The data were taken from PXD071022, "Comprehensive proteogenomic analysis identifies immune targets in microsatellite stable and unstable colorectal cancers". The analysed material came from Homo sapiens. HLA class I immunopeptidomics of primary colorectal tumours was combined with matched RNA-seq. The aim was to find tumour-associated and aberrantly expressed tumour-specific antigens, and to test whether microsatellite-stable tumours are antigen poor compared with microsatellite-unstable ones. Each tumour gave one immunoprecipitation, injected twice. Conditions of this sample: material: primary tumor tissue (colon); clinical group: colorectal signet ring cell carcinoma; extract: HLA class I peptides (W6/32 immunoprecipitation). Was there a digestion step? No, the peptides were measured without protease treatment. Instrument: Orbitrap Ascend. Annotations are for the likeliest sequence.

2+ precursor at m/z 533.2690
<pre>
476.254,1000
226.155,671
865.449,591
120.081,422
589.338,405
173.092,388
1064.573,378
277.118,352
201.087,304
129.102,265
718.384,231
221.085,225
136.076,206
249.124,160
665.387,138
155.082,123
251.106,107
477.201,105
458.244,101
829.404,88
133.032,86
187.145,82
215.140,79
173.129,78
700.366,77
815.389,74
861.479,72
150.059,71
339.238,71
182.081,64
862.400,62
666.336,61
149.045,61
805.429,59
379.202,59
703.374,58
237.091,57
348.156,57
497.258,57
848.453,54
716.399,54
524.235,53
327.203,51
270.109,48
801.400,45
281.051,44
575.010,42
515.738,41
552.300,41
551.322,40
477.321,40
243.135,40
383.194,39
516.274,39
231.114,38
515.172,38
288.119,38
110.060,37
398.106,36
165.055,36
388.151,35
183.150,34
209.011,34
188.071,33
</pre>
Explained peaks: 150.06 y(1) +M | 251.11 y(2) +T | 379.20 y(3) +K | 476.25 y(4) +P | 589.34 y(5) +L | 718.38 y(6) +E | 865.45 y(7) +F | 201.09 b(2) +AE | 348.16 b(3) +F | 477.20 b(4) +E | 458.24 y(4)-18 | 700.37 y(6)-18 | 173.09 a(2) | 215.14 EL-28 internal | 226.16 PK internal | 243.14 EL internal | 249.12 EF-28 internal | 277.12 EF internal | 327.20 PKT internal | 339.24 LPK internal | 120.08 F immonium
Peptide call: AEFELPKTM
Confidence in the match: 0.99
PTMs: none; Chemical formula: C48H76N10O15S; Error: +2.1 ppm; Bond coverage: 7 of 8; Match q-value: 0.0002; Precursor neutral mass: 1064.523 Da